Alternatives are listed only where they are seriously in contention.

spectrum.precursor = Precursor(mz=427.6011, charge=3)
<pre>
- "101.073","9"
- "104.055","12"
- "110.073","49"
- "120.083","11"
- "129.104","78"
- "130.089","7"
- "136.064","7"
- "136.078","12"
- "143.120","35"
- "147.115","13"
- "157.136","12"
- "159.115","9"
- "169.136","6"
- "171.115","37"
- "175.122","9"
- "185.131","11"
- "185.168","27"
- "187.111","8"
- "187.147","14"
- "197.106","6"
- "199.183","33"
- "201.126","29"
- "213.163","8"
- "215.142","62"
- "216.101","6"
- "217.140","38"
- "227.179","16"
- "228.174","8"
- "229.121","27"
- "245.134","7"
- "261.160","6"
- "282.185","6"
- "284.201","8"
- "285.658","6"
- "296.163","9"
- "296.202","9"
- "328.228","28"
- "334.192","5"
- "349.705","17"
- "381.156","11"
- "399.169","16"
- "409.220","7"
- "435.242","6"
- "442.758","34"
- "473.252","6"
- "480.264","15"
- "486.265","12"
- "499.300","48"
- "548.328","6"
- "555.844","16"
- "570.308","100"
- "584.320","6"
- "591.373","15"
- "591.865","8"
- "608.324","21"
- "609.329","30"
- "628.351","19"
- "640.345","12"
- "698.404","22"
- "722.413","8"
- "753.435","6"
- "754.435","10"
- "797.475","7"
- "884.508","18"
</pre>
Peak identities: {"143.120": "a2", "171.115": "b2", "175.122": "y1", "284.201": "b3", "285.658": "y6^2", "349.705": "y7^2", "442.758": "y9^2", "473.252": "y5", "499.300": "y10^2", "555.844": "y11^2", "570.308": "y6", "698.404": "y7", "797.475": "y8", "884.508": "y9"}
Proposed peptide: VAILSVKPGSGPR
Est. probability: 99%
Modifications: none | Explained intensity: 31% | Precursor neutral mass: 1279.781 Da | Order not shown by the fragments: V1-A2, G9-P12

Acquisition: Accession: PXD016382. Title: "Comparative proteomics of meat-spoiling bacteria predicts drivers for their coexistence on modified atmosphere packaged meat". Experimental condition: material: bacterial cells; medium: meat simulation medium; time: exponential growth phase. Digest: trypsin. MS instrument: Q Exactive HF-X | fragmentation: HCD.